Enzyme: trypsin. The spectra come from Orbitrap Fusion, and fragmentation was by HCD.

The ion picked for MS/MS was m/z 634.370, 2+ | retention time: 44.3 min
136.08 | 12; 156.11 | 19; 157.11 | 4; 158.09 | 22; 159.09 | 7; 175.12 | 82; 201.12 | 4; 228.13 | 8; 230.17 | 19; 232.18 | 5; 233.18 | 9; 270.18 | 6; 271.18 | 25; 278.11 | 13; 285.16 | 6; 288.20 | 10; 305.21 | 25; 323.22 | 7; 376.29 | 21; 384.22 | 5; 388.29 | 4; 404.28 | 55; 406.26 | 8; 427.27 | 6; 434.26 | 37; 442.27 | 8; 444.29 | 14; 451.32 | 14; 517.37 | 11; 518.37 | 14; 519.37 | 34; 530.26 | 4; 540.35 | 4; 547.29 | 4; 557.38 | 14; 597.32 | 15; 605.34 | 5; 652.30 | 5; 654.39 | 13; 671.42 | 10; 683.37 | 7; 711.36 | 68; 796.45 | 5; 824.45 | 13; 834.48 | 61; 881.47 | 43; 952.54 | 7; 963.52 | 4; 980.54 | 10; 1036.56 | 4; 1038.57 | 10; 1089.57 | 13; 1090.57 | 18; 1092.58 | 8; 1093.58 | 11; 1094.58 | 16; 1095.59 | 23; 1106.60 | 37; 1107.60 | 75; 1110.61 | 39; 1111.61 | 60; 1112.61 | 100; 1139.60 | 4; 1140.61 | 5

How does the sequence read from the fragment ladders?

The precursor is at m/z 634.370, its charge is 2+, and its neutral mass is 1266.725 Da.

y series read C-terminus first; origin at water plus a proton (19.018):
y1 175.12: +156.10 = R
y2 288.20: +113.08 = L/I
y 444.29: +156.09 = a gap (could be R, or G + V, in either order)
y 557.38: +113.09 = L/I
y 671.42: +114.04 = N
y 834.48: +163.06 = Y
Last y ion to whole peptide (MH+): 433.25 = E with the terminal +304.21

With a proton (1.007) as the starting point, the b ladder from the N-terminus reads:
b1 434.26: +433.25 = E with the terminal +304.21
b2 597.32: +163.06 = Y
b3 711.36: +114.04 = N
b4 824.45: +113.09 = L/I
b5 881.47: +57.02 = G
b6 980.54: +99.07 = V
Taking water and the last b ion from MH+ leaves 269.18 = a gap (could be L/I + R, in either order)

This spectrum was matched to [TMTpro]-EYNIGVLR, which has a computed mass of 1266.726 Da. The ladders do not distinguish L from I.

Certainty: 0.99
Assignments:
m/z 175.12: y1
m/z 711.36: b3
m/z 834.48: y7
m/z 881.47: b5
m/z 434.26: b1
m/z 305.21: whole tag
m/z 271.18: y2-NH3
m/z 158.09: y1-NH3
m/z 597.32: b2
m/z 557.38: y5
m/z 444.29: y4
m/z 654.39: y6-NH3
m/z 824.45: b4
m/z 136.08: imm(Y)
m/z 980.54: b6
m/z 671.42: y6
m/z 288.20: y2
m/z 406.26: a1
m/z 952.54: a6
m/z 683.37: a3
m/z 427.27: y4-NH3
m/z 270.18: int(IGV)
m/z 285.16: int(NIG)
m/z 796.45: a4
m/z 384.22: int(NIGV)
m/z 157.11: y1-H2O
m/z 540.35: y5-NH3